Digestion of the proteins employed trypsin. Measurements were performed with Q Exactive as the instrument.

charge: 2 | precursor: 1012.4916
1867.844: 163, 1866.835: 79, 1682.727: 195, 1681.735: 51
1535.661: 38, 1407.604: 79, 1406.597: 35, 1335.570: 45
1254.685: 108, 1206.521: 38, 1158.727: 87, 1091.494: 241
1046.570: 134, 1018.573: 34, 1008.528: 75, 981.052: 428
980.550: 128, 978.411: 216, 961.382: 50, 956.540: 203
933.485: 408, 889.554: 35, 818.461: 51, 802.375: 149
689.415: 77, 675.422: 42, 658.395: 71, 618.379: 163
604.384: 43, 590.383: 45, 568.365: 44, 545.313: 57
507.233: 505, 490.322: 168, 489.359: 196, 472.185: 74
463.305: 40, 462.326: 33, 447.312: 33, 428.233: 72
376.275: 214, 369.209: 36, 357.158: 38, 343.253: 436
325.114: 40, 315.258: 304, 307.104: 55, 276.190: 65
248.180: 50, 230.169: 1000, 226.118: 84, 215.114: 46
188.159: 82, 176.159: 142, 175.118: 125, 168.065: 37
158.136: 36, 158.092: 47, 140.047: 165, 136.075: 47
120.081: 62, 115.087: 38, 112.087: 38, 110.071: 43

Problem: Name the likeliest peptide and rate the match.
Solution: [+229.1629]-IFQAEDIPQMDSGMGR
Reliability: 0.99
Competing matches: -

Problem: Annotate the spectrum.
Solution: 175.118 y1, 507.233 y5, 978.411 y9, 1091.494 y10, 1206.521 y11, 1335.570 y12, 1406.597 y13, 1681.735 y15, 343.253 b1, 490.322 b2, 618.379 b3, 689.415 b4, 818.461 b5, 933.485 b6, 1046.570 b7, 158.092 y1-NH3, 215.114 y2-NH3, 961.382 y9-NH3, 315.258 a1, 462.326 a2, 590.383 a3, 1018.573 a7, 226.118 int(PQ), 357.158 int(PQM), 472.185 int(PQMD), 112.087 imm. R-NH3, 120.081 imm. F, 230.169 whole tag

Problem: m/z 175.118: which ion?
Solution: m/z: 175.118 | Ion: y1 | Description: the last residue (R), charge 1+

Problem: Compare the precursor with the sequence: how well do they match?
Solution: m/z calculated: 1012.4926. Resulting error: -1.0 ppm.